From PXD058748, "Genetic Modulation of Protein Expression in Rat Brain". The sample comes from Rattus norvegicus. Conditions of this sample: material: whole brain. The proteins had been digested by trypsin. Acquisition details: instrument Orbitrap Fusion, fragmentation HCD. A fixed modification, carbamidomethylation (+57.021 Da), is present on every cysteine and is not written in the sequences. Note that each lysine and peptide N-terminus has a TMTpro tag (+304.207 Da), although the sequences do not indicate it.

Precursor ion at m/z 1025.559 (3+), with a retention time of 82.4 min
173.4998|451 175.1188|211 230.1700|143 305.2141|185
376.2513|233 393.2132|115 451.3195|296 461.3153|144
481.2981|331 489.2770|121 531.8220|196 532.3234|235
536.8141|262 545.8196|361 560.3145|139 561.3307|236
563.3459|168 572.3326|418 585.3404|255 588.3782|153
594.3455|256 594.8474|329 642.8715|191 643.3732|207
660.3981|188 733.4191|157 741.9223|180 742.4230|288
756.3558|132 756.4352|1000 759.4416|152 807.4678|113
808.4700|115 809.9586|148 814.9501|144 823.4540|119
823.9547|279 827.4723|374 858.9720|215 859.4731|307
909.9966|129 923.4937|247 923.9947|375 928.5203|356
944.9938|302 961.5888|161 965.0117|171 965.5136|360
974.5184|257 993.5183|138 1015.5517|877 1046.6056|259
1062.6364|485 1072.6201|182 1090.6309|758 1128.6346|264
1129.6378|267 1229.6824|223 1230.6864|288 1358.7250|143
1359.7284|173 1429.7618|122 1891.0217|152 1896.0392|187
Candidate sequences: {"RPLGNFTPPPTYAETLSTAPVASQVR": "99%"}
Mods: only the fixed ones; Calculated mass: 3073.6521 Da; Matched intensity: 64%; Cleavages seen: 16 of 25; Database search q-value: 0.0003; Protein's organism: Rattus norvegicus; Measured neutral mass: 3073.655 Da; Residues whose order the peaks leave open: P2-T7, P10-T11, P20-V21, S23-V25
Annotation: y1 175.1188; intact tag 305.2141; int(TPPP) 393.2132; b1 461.3153; y4 489.2770; b7-H2O²⁺ 536.8141; b7²⁺ 545.8196; y5 560.3145; b8-H2O²⁺ 585.3404; b8²⁺ 594.3455; b8²⁺ 13C 594.8474; b9²⁺ 642.8715; b9²⁺ 13C 643.3732; b11²⁺ 741.9223; b11²⁺ 13C 742.4230; y7 756.4352; b12²⁺ 823.4540; y8 827.4723; b13²⁺ 858.9720; b13²⁺ 13C 859.4731; b14²⁺ 923.4937; b14²⁺ 13C 923.9947; y9 928.5203; b15-H2O²⁺ 965.0117; b15-H2O²⁺ 13C 965.5136; y10 1015.5517; a7 1062.6364; b7-H2O 1072.6201; b7 1090.6309; y11 1128.6346; y11 13C 1129.6378; y12 1229.6824; y12 13C 1230.6864; y13 1358.7250; y13 13C 1359.7284; y14 1429.7618